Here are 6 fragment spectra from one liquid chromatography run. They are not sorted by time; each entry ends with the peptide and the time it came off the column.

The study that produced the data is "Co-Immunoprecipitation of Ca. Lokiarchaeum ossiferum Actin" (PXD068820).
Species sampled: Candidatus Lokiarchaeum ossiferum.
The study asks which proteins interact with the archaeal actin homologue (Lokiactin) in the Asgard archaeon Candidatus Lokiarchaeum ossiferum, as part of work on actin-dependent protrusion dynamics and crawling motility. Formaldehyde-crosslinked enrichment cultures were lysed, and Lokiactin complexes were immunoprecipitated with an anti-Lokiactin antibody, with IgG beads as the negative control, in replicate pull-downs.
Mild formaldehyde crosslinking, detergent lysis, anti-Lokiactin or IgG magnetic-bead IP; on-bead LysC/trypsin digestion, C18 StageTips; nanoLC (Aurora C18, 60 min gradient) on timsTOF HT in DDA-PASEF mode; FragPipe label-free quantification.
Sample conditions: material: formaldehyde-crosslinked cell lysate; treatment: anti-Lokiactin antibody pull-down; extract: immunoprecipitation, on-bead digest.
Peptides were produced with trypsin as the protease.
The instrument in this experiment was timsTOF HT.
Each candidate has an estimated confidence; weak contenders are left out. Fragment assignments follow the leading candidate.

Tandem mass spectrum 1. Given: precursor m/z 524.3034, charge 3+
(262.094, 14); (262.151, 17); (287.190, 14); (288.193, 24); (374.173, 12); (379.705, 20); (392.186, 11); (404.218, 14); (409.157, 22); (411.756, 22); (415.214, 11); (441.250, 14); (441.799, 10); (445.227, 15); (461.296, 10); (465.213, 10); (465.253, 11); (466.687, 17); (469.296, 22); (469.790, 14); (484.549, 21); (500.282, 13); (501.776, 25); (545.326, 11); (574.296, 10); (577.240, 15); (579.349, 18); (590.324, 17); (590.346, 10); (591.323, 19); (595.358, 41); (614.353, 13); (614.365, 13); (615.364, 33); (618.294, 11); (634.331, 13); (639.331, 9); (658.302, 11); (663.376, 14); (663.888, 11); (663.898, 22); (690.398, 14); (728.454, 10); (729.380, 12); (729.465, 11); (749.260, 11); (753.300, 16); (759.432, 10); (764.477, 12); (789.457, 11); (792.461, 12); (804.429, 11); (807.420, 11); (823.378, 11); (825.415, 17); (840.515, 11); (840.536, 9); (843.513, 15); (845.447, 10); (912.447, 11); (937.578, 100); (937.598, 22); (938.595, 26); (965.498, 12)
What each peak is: b3 374.173; y7-H2O²⁺ 411.756; y8²⁺ 469.296; int. PLIDR 595.358; y5 614.365; b5 634.331; b11²⁺ 663.376; y11²⁺ 663.888; y7 840.536; y8 937.578
Sequences that fit:
  IMEFLPLIDRPVK [very strong]
RT: 56.0 min

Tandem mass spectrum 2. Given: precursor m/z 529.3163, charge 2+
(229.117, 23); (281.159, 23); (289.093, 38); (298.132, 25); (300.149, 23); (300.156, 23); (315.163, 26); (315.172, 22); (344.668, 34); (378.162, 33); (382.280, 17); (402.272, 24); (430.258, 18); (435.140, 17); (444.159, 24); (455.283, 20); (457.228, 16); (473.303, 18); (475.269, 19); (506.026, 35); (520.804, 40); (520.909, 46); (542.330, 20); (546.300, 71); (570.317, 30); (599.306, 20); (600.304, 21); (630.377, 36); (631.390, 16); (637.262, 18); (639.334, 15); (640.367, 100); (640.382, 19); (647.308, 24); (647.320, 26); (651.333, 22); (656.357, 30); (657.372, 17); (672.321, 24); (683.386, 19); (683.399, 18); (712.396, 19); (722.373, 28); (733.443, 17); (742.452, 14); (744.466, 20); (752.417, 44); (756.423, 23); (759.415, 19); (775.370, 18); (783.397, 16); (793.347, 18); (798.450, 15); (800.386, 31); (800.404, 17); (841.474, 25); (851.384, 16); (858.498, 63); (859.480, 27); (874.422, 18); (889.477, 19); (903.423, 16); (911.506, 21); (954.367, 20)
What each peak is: b3-NH3 298.132; b3 315.163; y4 402.272; precursor-NH3²⁺ 520.804; y6 630.377; b6-NH3 639.334; b6 656.357; b7-NH3 752.417; y8-NH3 841.474; y8 858.498; b9 911.506
Sequences that fit:
  KADLIDIAAK [strong]
RT: 33.5 min

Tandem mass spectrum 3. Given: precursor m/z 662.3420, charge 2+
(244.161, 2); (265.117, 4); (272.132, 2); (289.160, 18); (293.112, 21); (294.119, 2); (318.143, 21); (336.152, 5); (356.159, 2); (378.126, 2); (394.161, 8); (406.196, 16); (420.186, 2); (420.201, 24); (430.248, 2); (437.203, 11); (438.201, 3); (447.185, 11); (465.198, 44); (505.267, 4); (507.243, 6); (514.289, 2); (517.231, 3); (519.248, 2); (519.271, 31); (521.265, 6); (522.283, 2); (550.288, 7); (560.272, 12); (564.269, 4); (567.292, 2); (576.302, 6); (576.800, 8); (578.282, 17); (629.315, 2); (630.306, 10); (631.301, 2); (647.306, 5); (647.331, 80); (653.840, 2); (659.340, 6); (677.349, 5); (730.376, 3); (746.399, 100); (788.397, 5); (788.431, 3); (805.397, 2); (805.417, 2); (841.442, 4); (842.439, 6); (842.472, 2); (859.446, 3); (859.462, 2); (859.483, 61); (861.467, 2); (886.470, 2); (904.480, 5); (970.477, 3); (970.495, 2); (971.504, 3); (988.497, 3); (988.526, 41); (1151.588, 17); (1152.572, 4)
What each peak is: int. TY 265.117; y3-NH3 272.132; y3 289.160; int. YE 293.112; b3-H2O 318.143; b3 336.152; int. TYE 394.161; int. YEI 406.196; y4 420.201; y8²⁺ 430.248; a4 437.203; b4-H2O 447.185; b4 465.198; int. YEIV 505.267; int. TYEI 507.243; y5 519.271; a5 550.288; b5-H2O 560.272; y10-H2O²⁺ 567.292; y10²⁺ 576.302; y10²⁺ 13C 576.800; b5 578.282; y6-NH3 630.306; y6 647.331; b6-H2O 659.340; b6 677.349; y7 746.399; b7 805.417; y8 859.483; b8-H2O 886.470; b8 904.480; y9-NH3 971.504; y9 988.526; y10 1151.588
Sequences that fit:
  ATYEIVQVMGGR [very strong]
RT: 43.9 min

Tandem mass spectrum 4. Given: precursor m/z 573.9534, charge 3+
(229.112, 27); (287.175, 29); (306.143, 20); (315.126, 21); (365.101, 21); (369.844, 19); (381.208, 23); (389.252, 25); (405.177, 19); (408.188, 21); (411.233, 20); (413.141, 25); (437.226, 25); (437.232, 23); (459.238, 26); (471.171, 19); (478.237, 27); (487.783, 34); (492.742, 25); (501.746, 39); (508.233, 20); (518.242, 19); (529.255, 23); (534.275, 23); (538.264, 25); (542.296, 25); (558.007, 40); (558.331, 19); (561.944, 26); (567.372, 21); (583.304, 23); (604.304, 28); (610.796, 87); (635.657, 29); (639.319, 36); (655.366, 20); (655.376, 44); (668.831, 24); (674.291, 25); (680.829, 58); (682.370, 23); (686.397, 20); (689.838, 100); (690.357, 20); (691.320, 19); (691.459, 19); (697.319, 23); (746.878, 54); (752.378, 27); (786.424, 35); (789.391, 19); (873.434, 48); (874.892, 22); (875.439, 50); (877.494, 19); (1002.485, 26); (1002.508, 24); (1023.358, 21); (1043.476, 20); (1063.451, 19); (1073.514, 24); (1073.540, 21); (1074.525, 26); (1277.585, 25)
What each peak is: int. TGF 306.143; int. GFAE 405.177; y7²⁺ 437.226; y8-H2O²⁺ 492.742; y8²⁺ 501.746; y4 542.296; y10²⁺ 610.796; y11²⁺ 639.319; y5 655.376; y12-H2O²⁺ 680.829; y12²⁺ 689.838; y6 786.424; y7 873.434; y8 1002.485; y9 1073.514; y9 13C 1074.525
Sequences that fit:
  EVITGFAESMLMHVR [very strong]
RT: 58.2 min

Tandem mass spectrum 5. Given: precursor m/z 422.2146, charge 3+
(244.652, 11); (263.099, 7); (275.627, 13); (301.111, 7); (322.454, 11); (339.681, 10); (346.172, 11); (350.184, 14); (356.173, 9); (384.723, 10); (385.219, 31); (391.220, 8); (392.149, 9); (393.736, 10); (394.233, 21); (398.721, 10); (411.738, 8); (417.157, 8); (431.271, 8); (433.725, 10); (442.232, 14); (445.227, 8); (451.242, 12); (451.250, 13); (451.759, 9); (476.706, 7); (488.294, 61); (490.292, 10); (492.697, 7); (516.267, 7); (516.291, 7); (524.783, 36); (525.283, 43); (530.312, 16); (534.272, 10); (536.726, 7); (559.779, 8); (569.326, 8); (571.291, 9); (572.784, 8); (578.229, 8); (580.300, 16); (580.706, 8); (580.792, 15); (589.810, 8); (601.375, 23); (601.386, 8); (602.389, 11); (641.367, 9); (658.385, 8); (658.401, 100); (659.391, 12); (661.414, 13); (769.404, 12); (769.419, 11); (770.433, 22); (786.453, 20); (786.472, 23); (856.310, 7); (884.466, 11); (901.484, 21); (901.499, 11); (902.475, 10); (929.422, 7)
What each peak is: y4²⁺ 244.652; y7-NH3²⁺ 385.219; y7²⁺ 393.736; y3 431.271; y8²⁺ 451.250; y4 488.294; y9-NH3²⁺ 516.267; y9²⁺ 524.783; y9²⁺ 13C 525.283; y10-H2O²⁺ 580.300; y10-NH3²⁺ 580.792; y5 601.375; y6-NH3 641.367; y6 658.401; y7-NH3 769.419; y7 786.453; y8-NH3 884.466; y8 901.484
Sequences that fit:
  SEFDQGLGQRK [very strong]
RT: 23.4 min

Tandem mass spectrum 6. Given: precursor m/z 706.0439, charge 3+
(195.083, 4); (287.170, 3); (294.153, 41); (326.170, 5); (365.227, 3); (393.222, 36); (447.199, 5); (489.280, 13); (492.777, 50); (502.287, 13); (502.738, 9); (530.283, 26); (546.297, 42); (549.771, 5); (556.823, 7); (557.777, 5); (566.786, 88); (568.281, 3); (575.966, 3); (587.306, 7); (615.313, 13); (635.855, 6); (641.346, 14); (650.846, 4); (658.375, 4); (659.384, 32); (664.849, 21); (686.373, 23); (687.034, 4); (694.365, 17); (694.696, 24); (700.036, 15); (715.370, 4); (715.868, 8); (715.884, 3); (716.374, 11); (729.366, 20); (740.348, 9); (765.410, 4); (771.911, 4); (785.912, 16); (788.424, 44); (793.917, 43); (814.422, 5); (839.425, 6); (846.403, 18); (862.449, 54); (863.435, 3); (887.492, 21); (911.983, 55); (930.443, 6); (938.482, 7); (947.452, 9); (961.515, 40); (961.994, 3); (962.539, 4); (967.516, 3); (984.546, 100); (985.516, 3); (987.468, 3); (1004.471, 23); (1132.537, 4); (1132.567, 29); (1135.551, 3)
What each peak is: int. TGK 287.170; b3 294.153; int. PVE 326.170; a4 365.227; b4 393.222; int. C[+57.0215]TGK 447.199; y5 489.280; y10²⁺ 492.777; a5 502.287; b10²⁺ 502.738; b5 530.283; y6 546.297; y11²⁺ 556.823; b11-H2O²⁺ 557.777; b11²⁺ 566.786; b6 587.306; b12²⁺ 615.313; y13²⁺ 635.855; y19³⁺ 641.346; a7 658.375; y7 659.384; b13²⁺ 664.849; b7 686.373; y20³⁺ 687.034; precursor-H2O³⁺ 700.036; y14²⁺ 715.868; y14²⁺ 13C 716.374; b14²⁺ 729.366; y15²⁺ 765.410; b15²⁺ 785.912; y8 788.424; y16²⁺ 793.917; b16²⁺ 814.422; b8 846.403; y17²⁺ 862.449; y9 887.492; y18²⁺ 911.983; b9 947.452; y19²⁺ 961.515; y10-NH3 967.516; y10 984.546; b10 1004.471; b11 1132.567
Sequences that fit:
  GHVVHGVC[+57.0215]TGKPVEIGGSLGR [very strong]
RT: 28.9 min